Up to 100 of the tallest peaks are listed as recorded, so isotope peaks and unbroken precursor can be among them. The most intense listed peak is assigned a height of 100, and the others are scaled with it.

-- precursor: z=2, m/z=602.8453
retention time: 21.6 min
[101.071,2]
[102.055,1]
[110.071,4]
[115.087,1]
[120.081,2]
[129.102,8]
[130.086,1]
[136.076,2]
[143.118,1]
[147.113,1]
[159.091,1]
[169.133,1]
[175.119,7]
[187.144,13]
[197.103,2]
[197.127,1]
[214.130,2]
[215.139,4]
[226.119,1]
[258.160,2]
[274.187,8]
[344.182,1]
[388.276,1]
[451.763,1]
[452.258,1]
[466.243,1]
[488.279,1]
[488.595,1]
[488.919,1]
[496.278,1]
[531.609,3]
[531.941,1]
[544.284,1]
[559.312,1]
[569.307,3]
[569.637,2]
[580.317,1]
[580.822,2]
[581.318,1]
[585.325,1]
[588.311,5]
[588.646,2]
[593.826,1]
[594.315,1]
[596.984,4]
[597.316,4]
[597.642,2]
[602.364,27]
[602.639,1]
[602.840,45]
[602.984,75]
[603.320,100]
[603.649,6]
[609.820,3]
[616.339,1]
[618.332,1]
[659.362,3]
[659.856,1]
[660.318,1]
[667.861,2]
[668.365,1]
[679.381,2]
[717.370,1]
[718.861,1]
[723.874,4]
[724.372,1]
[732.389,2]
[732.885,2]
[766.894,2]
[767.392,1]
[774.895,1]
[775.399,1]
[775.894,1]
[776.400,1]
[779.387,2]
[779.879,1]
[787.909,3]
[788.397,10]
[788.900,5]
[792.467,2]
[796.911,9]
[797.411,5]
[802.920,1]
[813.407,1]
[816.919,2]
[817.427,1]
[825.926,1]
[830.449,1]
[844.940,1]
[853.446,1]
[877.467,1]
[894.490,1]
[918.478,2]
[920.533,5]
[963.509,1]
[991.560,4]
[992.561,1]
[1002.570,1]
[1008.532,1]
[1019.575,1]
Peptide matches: {"GRPTGFTITVR": "90%"}
PTMs: none
Elemental formula: C53H89N17O15
Theoretical neutral mass: 1203.6724 Da
Precursor mass error: +3.0 ppm
Explained intensity: 17%
Cleavages seen: 6 of 10
Protein match: Formate--tetrahydrofolate ligase (fhs, B2UN63)
Protein's organism: Akkermansia muciniphila
Observed mass: 1203.676 Da
Fragment matches:
prec^2 602.840
y2 274.187
y1 175.119
y9 991.560
b2-17 197.103
Imm-F 120.081
b2 214.130
y9^2 496.278
b7 717.370
y9+i 992.561
prec-18^2 593.826
b8 830.449
y8-17 877.467
y8 894.490

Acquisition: The sample under study is from Akkermansia muciniphila ATCC BAA-835. Sample details: strain: MucT (ATCC BAA-835); material: cells; medium: basal medium; treatment: vehicle control; time: 12 h. The digestion used trypsin. The fragmentation method was HCD, and the measurements were made on Orbitrap Exploris 480.